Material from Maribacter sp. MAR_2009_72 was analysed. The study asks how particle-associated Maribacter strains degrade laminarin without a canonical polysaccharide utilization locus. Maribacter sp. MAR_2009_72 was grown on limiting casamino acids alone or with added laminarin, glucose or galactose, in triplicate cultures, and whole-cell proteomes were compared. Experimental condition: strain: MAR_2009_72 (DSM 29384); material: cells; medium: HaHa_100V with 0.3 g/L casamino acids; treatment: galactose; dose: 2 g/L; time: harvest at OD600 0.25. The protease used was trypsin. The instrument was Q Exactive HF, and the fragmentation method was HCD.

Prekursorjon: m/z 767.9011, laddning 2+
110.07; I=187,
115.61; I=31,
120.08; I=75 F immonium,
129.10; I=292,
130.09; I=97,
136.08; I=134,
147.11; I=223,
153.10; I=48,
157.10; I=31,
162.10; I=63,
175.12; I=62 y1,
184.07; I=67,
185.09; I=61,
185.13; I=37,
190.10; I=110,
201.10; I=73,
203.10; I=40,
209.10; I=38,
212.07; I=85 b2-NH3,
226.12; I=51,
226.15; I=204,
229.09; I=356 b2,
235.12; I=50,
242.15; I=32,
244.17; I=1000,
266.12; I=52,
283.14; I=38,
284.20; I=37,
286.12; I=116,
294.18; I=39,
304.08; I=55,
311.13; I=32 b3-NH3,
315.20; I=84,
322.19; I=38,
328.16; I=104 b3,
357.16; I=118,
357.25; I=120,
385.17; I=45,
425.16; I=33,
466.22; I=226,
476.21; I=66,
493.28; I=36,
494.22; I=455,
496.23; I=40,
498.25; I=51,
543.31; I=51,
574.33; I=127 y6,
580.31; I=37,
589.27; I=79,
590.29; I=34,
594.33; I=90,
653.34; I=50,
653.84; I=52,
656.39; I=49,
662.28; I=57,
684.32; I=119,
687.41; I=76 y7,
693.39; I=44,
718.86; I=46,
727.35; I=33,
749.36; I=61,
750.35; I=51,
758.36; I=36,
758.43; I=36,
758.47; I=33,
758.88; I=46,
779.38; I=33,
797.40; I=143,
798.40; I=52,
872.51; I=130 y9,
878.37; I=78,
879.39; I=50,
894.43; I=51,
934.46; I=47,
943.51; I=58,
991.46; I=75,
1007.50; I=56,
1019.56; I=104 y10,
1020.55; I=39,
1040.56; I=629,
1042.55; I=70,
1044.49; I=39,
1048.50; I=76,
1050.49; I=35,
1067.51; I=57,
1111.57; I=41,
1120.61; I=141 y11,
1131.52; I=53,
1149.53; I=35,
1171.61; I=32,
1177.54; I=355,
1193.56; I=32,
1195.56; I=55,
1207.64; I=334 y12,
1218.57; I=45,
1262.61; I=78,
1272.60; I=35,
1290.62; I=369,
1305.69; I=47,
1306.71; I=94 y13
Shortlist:
1) NNVSTFNAIGGALTR	very strong
Modifications: none | Explained intensity: 17% | Bonds covered: 8 of 14 | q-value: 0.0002 | Observed mass: 1533.788 Da | Order taken from the database: N7-A8, G10-T14